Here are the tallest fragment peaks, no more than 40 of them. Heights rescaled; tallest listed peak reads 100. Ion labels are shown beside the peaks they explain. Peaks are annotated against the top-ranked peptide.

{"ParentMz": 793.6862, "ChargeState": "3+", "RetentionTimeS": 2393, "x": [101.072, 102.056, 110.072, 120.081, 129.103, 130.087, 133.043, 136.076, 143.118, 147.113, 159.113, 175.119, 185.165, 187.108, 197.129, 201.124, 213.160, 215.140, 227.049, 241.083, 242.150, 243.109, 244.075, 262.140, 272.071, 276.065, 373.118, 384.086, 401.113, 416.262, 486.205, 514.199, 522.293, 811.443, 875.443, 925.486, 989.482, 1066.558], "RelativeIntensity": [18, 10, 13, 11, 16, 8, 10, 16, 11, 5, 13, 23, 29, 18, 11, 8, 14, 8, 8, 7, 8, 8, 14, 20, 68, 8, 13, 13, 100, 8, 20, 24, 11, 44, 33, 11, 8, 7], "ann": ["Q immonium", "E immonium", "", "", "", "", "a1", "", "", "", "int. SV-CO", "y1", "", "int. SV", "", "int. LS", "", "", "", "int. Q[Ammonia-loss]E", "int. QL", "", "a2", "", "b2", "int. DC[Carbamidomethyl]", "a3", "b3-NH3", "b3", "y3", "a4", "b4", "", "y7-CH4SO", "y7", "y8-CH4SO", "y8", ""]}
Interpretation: C[Carbamidomethyl]Q[Ammonia-loss]EILSVDC[Carbamidomethyl]STNNPSQM[Oxidation]QLR (prob. 30%) / C[Carbamidomethyl]Q[Ammonia-loss]EILSVDC[Carbamidomethyl]STNNP[Oxidation]SQMQLR (prob. 10%)
The site of the modification is ambiguous.
Neutral mass: 2378.037 Da

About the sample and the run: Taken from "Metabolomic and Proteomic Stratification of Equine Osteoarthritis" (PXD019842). The sample under study is from Equus caballus. Synovial fluid from horses with varying osteoarthritis severity was analysed by label-free proteomics, both native and after ProteoMiner depletion. The study aims to find protein markers that stratify osteoarthritis severity. Sample conditions: material: synovial fluid; extract: native (no depletion). enzyme=trypsin. Tandem mass spectra were obtained on Q Exactive.